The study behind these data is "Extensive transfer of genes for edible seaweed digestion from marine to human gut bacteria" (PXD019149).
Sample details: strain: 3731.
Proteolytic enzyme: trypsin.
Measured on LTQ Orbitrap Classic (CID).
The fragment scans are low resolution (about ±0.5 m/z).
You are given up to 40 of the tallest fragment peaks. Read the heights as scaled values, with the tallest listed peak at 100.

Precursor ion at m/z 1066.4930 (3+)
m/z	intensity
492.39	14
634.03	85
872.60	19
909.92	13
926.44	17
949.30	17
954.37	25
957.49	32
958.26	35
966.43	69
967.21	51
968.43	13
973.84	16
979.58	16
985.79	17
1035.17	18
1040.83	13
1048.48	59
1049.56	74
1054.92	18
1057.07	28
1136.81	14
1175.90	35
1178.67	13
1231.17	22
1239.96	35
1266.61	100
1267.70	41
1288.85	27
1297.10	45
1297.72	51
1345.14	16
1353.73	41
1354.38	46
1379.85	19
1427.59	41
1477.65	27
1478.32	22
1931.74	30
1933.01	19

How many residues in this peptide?
27 residues.

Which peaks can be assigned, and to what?
* 926.44 = y8
* 1266.61 = y11 +PQD
* 634.03 = y11 2+
* 1379.85 = y12 +L
* 872.60 = y15 2+ +HLN
* 954.37 = y16 2+ +Y
* 1175.90 = y20 2+
* 1239.96 = y21 2+ +Q
* 1297.10 = y22 2+ +D
* 1427.59 = y24 2+ +FI
* 1477.65 = y25 2+ +T
* 985.79 = y25 3+
* 949.30 = b8
* 909.92 = b15 2+
* 1931.74 = b16 +L
* 966.43 = b16 2+
* 1136.81 = b19 2+ +PQD
* 979.58 = y25-H2O 3+
* 957.49 = b16-H2O 2+
* 492.39 = y4 or b4
* 1353.73 = y23 2+ or b23 2+
* 1267.70 = y11 isotope

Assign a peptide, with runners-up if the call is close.
DQTFIDQTDNLYHLNLPQDTGFESTER (confidence 99%)

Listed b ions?
b8, b15, b16 and b19.

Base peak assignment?
m/z 1266.61 is y11: the last 11 residues (PQDTGFESTER), charge 1+.

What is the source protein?
RNA polymerase sigma factor (BatF92_47110, A0A173VTV4), residues 77 to 103.

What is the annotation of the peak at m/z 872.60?
Ion y15 2+ is the peak at m/z 872.60: the last 15 residues (HLNLPQDTGFESTER), charge 2+.